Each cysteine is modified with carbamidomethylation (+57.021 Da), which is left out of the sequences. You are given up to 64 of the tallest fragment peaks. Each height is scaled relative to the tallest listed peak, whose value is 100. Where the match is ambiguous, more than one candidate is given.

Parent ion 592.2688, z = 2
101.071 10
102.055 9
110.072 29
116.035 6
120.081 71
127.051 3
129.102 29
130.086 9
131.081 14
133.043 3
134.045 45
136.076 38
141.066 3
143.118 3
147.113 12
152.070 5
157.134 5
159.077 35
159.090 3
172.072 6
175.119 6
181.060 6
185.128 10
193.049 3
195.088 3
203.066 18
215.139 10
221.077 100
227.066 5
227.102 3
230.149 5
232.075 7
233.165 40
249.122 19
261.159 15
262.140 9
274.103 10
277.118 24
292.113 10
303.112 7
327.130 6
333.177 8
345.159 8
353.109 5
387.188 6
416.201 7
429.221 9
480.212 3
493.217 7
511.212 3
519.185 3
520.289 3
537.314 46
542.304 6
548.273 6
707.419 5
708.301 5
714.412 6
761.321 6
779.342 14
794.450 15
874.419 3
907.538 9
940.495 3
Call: FLTDACALASD
How sure: confident, 99%
PTMs: only the fixed ones
Precursor mass error: +0.3 ppm
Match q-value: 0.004
Source protein: Talin rod domain-containing protein 1 (TLNRD1, Q9H1K6)
Residues: 193-203
Organism: Homo sapiens
Neutral mass: 1182.523 Da
Peptide ends: one end was not made by the enzyme
Stretches of unproven order: F1-L2, T3-A5
Peak identities: 116.035 y1-H2O | 120.081 F immonium | 131.081 int. AS-CO | 133.043 C(cam) immonium | 134.045 y1 | 141.066 int. AS-H2O | 157.134 int. AL-CO | 159.077 int. AS | 185.128 int. AL | 203.066 y2-H2O | 215.139 int. LT | 221.077 y2 | 232.075 int. AC | 233.165 a2 | 261.159 b2 | 274.103 y3-H2O | 292.113 y3 | 303.112 int. ACA | 345.159 int. CAL | 387.188 y4-H2O | 548.273 b5 | 708.301 b6 | 761.321 b7-H2O | 779.342 b7 | 874.419 b8-H2O

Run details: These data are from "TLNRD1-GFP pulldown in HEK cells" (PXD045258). The sample analysed here came from Homo sapiens. Experimental condition: strain: HEK293T; material: cell lysate; genotype: transient expression of GFP-TLNRD1; treatment: GFP-TLNRD1 bait; medium: DMEM with 10% fetal bovine serum; extract: GFP-Trap pulldown. The proteins underwent trypsin digestion. Tandem mass spectra were obtained on Orbitrap Fusion Lumos by means of HCD fragmentation.